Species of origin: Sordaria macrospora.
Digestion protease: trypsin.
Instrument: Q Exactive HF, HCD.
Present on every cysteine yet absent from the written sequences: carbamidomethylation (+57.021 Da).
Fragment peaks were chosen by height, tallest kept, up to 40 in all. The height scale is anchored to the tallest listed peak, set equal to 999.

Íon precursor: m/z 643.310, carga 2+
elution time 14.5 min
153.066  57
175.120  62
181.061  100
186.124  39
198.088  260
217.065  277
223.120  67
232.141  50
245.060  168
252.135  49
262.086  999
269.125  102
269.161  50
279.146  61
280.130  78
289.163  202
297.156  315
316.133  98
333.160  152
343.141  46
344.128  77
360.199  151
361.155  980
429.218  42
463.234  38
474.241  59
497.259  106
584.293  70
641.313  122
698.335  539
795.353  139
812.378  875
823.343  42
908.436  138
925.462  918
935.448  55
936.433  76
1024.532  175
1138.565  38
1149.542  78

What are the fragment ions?
- y1, 175.120
- y2, 232.141
- y3, 289.163
- y4, 360.199
- y5, 497.259
- y6, 584.293
- y7, 641.313
- y8, 698.335
- y9, 812.378
- y10, 925.462
- y10^2, 463.234
- y11, 1024.532
- y12, 1138.565
- b2, 262.086
- b3, 361.155
- b4, 474.241
- y9-NH3, 795.353
- y10-NH3, 908.436
- b2-CH4SO, 198.088
- b2-NH3, 245.060
- b3-CH4SO, 297.156
- b3-H2O, 343.141
- b3-NH3, 344.128
- a3, 333.160

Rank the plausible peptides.
M[Oxidation]NVLNGGSHAGGR (prob. 99%)

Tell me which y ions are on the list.
y1, y2, y3, y4, y5, y6, y7, y8, y9, y10, y11 and y12.

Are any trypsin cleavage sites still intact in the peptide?
No missed cleavages.

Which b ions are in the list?
b2, b3 and b4.